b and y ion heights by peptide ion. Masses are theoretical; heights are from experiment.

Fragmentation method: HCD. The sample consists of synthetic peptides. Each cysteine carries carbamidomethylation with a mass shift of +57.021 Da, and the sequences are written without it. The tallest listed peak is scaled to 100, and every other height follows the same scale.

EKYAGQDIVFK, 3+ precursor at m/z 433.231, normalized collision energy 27
147.11	42	y1
197.13	5	y3^2+
253.67	6	y4^2+
258.14	4	b2
294.18	95	y2
393.25	100	y3
421.21	8	b3
492.25	5	b4
506.33	40	y4
584.82	4	y10^2+
621.36	86	y5
677.33	1	b6
749.42	5	y6
792.35	18	b7
806.44	7	y7
877.48	3	y8
905.44	2	b8

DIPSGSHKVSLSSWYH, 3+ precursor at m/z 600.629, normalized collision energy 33
156.08	100	y1
229.12	11	b2
319.14	17	y2
505.22	3	y3
553.79	2	y9^2+
592.25	5	y4
622.31	3	y10^2+
665.83	1	y11^2+
679.28	8	y5
694.34	6	y12^2+
737.86	13	y13^2+
786.38	26	y14^2+
792.37	3	y6
879.40	8	y7
978.47	5	y8
1106.56	2	y9

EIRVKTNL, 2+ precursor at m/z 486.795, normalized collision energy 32
132.10	20	y1
243.13	6	b2
246.14	31	y2
347.19	9	y3
364.23	21	b6^2+
365.73	21	y6^2+
399.24	40	b3
421.25	64	b7^2+
422.27	31	y7^2+
475.29	7	y4
498.30	22	b4
574.36	5	y5
626.40	100	b5
727.45	37	b6
730.46	20	y6
841.49	21	b7

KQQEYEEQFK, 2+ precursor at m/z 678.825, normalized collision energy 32
147.11	65	y1
257.16	42	b2
294.18	100	y2
385.22	26	b3
403.69	5	b6^2+
422.24	40	y3
468.21	5	b7^2+
514.26	16	b4
551.28	60	y4
605.77	56	b9^2+
614.78	2	y9^2+
677.33	19	b5
680.33	51	y5
806.37	35	b6
843.39	72	y6
935.41	40	b7
972.43	60	y7
1063.47	37	b8
1100.49	100	y8
1210.54	28	b9
1228.55	60	y9

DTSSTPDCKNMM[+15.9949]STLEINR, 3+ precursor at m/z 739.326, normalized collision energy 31
175.12	10	y1
217.08	33	b2
289.16	9	y2
304.11	5	b3
391.15	2	b4
402.25	17	y3
492.19	4	b5
531.29	26	y4
619.24	1	b11^2+
644.37	23	y5
676.84	5	y11^2+
745.42	16	y6
756.85	28	y12^2+
814.37	11	y13^2+
832.45	39	y7
862.89	100	y14^2+
913.42	17	y15^2+
956.93	10	y16^2+
979.49	11	y8
1000.45	12	y17^2+
1106.44	1	b10
1110.53	9	y9
1224.57	14	y10
1512.70	1	y12

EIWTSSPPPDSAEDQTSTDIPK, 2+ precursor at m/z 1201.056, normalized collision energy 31
147.11	5	y1
243.13	11	b2
244.17	61	y2
357.25	10	y3
429.21	17	b3
472.28	3	y4
530.26	17	b4
573.32	3	y5
617.29	2	b5
660.36	5	y6
704.33	3	b6
752.34	6	y14^2+
761.40	3	y7
800.87	40	y15^2+
801.38	28	b7
849.40	100	y16^2+
892.91	3	y17^2+
1004.49	8	y9
1133.53	4	y10
1204.57	4	y11
1291.60	15	y12
1406.63	2	y13
1503.68	18	y14
1600.73	26	y15
1697.79	62	y16
1784.82	6	y17
1871.85	3	y18

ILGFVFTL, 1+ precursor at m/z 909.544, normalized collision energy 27
227.18	46	b2
233.15	32	y2
284.20	70	b3
380.22	27	y3
431.27	100	b4
479.29	9	y4
530.33	67	b5
626.35	3	y5
677.40	21	b6
683.38	3	y6
778.45	13	b7
796.46	7	y7

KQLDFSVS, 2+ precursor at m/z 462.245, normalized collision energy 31
106.05	82	y1
205.12	21	y2
257.16	9	b2
360.19	6	b6^2+
370.24	15	b3
485.27	39	b4
632.34	36	b5
667.33	3	y6
719.37	100	b6
818.44	20	b7

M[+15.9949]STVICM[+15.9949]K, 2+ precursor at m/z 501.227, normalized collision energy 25
147.11	51	y1
235.07	61	b2
294.15	23	y2
333.67	2	y5^2+
336.12	6	b3
435.19	20	b4
454.18	70	y3
548.27	11	b5
567.26	100	y4
666.33	55	y5
767.38	57	y6
854.41	24	y7
855.34	14	b7

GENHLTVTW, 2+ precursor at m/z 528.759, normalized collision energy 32
187.07	3	b2
205.10	100	y1
306.14	69	y2
426.71	7	b8^2+
438.17	22	b4
551.26	39	b5
652.30	36	b6
751.37	34	b7
852.42	22	b8

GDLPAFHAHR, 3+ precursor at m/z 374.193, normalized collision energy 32
156.59	2	y2^2+
173.06	21	b2
175.12	77	y1
192.11	2	y3^2+
260.64	79	y4^2+
286.14	5	b3
312.18	33	y2
334.17	46	y5^2+
369.69	49	y6^2+
383.21	100	y3
418.22	86	y7^2+
454.23	1	b5
474.76	2	y8^2+
520.27	96	y4
667.34	76	y5
738.38	62	y6
835.43	7	y7